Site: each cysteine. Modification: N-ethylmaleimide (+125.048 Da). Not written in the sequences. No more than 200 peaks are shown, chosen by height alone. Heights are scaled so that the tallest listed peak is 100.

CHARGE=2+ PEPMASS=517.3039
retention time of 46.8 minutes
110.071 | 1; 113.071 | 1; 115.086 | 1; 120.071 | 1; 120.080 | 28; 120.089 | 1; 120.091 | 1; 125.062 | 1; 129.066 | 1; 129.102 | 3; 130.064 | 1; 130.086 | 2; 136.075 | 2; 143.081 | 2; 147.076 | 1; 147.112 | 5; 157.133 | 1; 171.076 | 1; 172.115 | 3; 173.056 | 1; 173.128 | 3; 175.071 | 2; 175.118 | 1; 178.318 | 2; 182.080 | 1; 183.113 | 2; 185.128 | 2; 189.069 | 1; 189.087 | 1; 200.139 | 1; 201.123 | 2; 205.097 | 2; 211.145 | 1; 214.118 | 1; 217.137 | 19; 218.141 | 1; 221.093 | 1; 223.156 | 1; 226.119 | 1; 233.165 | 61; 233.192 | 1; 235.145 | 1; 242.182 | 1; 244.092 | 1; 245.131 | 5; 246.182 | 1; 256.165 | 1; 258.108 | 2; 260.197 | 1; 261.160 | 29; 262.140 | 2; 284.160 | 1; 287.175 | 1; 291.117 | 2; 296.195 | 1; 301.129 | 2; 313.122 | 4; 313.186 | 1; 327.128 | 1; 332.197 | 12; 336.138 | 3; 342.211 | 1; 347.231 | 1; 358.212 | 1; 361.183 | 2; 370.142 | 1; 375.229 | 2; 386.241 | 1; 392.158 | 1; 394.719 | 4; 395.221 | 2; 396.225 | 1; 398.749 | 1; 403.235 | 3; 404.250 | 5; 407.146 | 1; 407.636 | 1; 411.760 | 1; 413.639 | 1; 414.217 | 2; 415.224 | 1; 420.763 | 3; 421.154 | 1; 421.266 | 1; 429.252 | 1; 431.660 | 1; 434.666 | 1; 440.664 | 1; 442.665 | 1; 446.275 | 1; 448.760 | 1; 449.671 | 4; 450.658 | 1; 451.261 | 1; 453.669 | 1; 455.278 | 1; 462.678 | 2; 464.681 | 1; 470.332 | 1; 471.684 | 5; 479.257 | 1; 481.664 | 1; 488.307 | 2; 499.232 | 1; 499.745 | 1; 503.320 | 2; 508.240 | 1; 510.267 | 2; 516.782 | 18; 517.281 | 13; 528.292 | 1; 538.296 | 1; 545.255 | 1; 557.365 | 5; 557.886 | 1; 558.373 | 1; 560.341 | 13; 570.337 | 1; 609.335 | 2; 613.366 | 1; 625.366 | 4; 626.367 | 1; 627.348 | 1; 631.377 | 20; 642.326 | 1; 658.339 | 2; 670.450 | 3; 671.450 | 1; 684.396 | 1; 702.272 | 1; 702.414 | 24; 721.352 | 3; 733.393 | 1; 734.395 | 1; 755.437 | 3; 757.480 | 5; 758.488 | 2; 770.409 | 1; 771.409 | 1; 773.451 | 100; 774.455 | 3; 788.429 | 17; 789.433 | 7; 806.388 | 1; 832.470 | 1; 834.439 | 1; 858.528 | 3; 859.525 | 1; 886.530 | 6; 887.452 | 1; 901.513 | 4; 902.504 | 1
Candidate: FLAAAGVGTVK, 0.99
PTMs: none
Formula: C48H80N12O13
Calculated mass: 1032.5968 Da
Error: -3.4 ppm
Intensity explained: 62%
Bonds covered: 10 of 10
Residues whose order the peaks leave open: none
What each peak is: 115.086 (int. AA-CO), 120.080 (F immonium), 129.066 (int. AG), 129.102 (y_1-H2O), 130.086 (y_1-NH3), 143.081 (int. AA), 147.112 (y_1), 157.133 (int. LA-CO), 173.128 (int. TV-CO), 183.113 (int. TV-H2O), 185.128 (int. LA), 201.123 (int. TV), 214.118 (int. AAA), 233.165 (a_2), 246.182 (y_2), 256.165 (int. LAA), 261.160 (b_2), 332.197 (b_3), 347.231 (y_3), 386.241 (y_4-H2O), 403.235 (b_4), 404.250 (y_4), 503.320 (y_5), 560.341 (y_6), 613.366 (y_7-H2O), 631.377 (y_7), 702.414 (y_8), 755.437 (y_9-H2O), 773.451 (y_9), 774.455 (y_9 isotope), 788.429 (b_9), 789.433 (b_9 isotope), 886.530 (y_10)
Likely co-fragmented peptide: MIYHLLDK, charge 2, m/z 516.78; its peaks: 245.131 (b_2), 262.140 (y_2), 488.307 (y_4), 545.255 (b_4), 625.366 (y_5), 658.339 (b_5), 901.513 (y_7)

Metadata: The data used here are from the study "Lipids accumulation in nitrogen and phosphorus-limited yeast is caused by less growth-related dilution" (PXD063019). Species listed for the study: Yarrowia lipolytica and Rhodotorula toruloides. Experimental condition: strain: IFO0880; material: cells; method: label-free data-dependent acquisition, Orbitrap Fusion Lumos. The enzyme used for digestion was trypsin. Acquired with HCD fragmentation.